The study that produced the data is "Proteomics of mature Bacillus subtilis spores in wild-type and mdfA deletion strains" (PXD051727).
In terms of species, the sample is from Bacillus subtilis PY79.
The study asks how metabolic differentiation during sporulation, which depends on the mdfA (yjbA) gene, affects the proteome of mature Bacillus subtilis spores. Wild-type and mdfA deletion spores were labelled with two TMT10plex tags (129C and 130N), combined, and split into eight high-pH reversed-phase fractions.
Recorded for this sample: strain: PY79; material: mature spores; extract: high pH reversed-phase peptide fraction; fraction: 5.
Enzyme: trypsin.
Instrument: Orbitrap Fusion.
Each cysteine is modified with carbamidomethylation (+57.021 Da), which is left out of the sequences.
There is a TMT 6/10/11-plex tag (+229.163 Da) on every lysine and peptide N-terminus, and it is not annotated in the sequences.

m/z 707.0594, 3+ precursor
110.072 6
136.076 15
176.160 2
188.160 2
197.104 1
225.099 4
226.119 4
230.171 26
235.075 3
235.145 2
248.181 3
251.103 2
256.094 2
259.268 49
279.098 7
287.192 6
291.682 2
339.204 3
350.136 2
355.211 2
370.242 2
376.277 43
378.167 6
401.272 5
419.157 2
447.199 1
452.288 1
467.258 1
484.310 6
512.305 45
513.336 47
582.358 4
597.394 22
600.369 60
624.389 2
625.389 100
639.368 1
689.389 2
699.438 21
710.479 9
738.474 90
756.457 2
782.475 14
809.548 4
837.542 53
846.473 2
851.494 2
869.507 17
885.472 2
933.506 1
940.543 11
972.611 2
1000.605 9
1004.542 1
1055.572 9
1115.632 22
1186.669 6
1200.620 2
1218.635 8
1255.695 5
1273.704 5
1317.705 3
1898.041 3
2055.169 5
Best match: GPQIIVYDASM(ox)VSHK
Assignment confidence: 0.99
Could also be: nothing close
Modified residues: oxidation on M11; Molecular formula: C89[13C]8H157N21[15N]2O27S; Matched intensity: 89%; Species: Bacillus subtilis; Observed mass: 2118.156 Da; Order taken from the database: P2-Q3
Labelled peaks: b4 625.389; b5 738.474; y3 600.369; b6 837.542; y2 513.336; b3 512.305; y1 376.277; cleaved tag 230.171; a4 597.394; b8 1115.632; y4 699.438; y6-CH4SO 869.507; immonium Y 136.076; y5-CH4SO 782.475; y7-CH4SO 940.543; a5 710.479; y8-CH4SO 1055.572; b7 1000.605; y9-CH4SO 1218.635; internal YD 279.098; immonium H 110.072; internal VYD 378.167; a3 484.310; b9 1186.669; b1 287.192; b10 1273.704; b10-H2O 1255.695; a6 809.548; y3-H2O 582.358; internal PQ 226.119; internal SH 225.099; y10-CH4SO 1317.705; internal SM(ox) 235.075; internal PQI 339.204; a7 972.611; y5 846.473; internal YDA 350.136; y3-H2O++ 291.682; internal YD-CO 251.103; y6 933.506; internal PQII 452.288; y7 1004.542; internal SH-CO 197.104; y6++ 467.258